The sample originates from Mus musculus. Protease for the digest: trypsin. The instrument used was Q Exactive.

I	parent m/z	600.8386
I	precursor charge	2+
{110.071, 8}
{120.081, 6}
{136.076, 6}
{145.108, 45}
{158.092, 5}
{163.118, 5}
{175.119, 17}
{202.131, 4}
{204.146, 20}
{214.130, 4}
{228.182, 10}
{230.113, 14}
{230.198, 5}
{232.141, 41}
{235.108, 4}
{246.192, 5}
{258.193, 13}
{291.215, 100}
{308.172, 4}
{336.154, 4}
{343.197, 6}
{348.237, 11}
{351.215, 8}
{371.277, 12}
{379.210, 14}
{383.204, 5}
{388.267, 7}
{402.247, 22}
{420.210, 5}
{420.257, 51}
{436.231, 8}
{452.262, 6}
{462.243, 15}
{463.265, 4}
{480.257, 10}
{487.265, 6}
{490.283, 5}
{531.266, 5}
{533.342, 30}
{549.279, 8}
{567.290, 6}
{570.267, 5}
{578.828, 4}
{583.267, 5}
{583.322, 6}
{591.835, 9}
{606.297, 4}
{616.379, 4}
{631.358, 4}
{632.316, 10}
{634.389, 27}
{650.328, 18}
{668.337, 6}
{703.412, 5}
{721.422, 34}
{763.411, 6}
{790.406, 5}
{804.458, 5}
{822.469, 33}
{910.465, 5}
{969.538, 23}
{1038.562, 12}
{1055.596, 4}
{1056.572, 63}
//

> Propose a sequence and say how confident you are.
#1 (+144.10)-SFTSTLEK(+144.10), very strong

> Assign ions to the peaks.
120.081 (imm F); 145.108 (cleaved tag); 204.146 (a1+); 232.141 (b1+); 291.215 (y1+); 336.154 (int FTS); 351.215 (a2+); 379.210 (b2+); 402.247 (y2-H2O+); 420.257 (y2+); 452.262 (a3+); 462.243 (b3-H2O+); 480.257 (b3+); 533.342 (y3+); 549.279 (b4-H2O+); 567.290 (b4+); 591.835 (parent-H2O++); 616.379 (y4-H2O+); 634.389 (y4+); 650.328 (b5-H2O+); 668.337 (b5+); 703.412 (y5-H2O+); 721.422 (y5+); 763.411 (b6-H2O+); 804.458 (y6-H2O+); 822.469 (y6+); 910.465 (b7+); 969.538 (y7+)